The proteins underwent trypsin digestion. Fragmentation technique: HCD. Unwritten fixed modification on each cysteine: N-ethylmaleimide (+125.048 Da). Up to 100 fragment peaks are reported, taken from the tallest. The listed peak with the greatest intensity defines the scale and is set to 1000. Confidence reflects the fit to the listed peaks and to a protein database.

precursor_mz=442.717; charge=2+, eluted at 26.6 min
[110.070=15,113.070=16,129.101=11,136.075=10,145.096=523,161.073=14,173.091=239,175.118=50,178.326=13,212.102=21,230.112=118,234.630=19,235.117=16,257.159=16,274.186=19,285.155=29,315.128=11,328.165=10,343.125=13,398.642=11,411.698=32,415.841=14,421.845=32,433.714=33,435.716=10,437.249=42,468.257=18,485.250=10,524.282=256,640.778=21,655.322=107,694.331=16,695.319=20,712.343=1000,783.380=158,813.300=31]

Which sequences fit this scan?
1. TAGMSYVR, high

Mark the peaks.
136.075: imm. Y, 145.096: a2+, 173.091: b2+, 175.118: y1+, 212.102: b3-H2O+, 230.112: b3+, 257.159: y2-NH3+, 274.186: y2+, 328.165: y5++, 433.714: prec-H2O++, 437.249: y3+, 524.282: y4+, 655.322: y5+, 694.331: y6-H2O+, 695.319: y6-NH3+, 712.343: y6+, 783.380: y7+

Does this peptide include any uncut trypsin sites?
No site was missed.